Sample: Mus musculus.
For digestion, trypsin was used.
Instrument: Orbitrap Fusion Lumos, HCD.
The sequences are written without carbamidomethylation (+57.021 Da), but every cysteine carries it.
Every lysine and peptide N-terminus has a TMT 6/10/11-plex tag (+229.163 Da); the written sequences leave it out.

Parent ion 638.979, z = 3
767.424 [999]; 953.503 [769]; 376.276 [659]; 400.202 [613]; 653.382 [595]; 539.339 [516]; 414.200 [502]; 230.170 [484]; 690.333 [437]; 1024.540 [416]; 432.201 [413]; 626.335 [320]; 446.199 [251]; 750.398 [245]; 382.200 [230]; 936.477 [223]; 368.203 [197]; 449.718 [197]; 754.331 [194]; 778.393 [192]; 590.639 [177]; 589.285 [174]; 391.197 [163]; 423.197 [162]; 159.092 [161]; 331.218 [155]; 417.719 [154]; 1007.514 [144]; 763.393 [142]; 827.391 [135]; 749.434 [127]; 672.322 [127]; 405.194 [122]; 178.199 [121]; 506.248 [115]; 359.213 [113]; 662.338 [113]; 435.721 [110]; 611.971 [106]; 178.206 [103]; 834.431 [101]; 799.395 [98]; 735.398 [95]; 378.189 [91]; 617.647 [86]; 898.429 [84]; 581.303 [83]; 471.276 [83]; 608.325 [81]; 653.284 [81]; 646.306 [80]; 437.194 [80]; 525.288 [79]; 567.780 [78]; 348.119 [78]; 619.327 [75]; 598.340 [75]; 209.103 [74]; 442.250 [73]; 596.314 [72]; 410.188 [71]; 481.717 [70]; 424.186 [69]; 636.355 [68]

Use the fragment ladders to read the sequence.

Precursor m/z = 638.979, charge = 3+, neutral mass = 1913.915 Da.

The y ladder begins at 19.018 (water plus a proton) and is read from the C-terminus:
y1 376.276: +357.258 = K(+229.16)
y2 539.339: +163.063 = Y
y3 653.382: +114.043 = N
y4 767.424: +114.042 = N
y5 953.503: +186.079 = W
y6 1024.540: +71.037 = A
The whole peptide (MH+) lies 890.38 above the last y ion, matching an unresolved gap

The b-ion series, read from the N-terminus, with a start of 1.007 (one proton):
b1 359.213: +358.206 = E with the terminal +229.16
b2 506.248: +147.035 = M(+15.99)
b3 653.284: +147.036 = M(+15.99)
b4 754.331: +101.047 = T

From b 754.331, y 1024.540 and the neutral mass: 137.06 = H

Peptide match EM[Oxidation]M[Oxidation]THAWNNYK; calc. mass 1913.917 Da.

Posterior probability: 99%
Fragment assignments:
159.092,imm(W)
209.103,HA internal
230.170,tag ion
331.218,a1
359.213,b1
376.276,y1
437.194,b5-H2O++
442.250,b2-CH4SO
446.199,b5++
481.717,b6++
506.248,b2
539.339,y2
581.303,y7++
589.285,b3-CH4SO
617.647,p-CH4SO+++
636.355,y3-NH3
653.284,b3
653.382,y3
690.333,b4-CH4SO
750.398,y4-NH3
754.331,b4
767.424,y4
827.391,b5-CH4SO
898.429,b6-CH4SO
936.477,y5-NH3
953.503,y5
1007.514,y6-NH3
1024.540,y6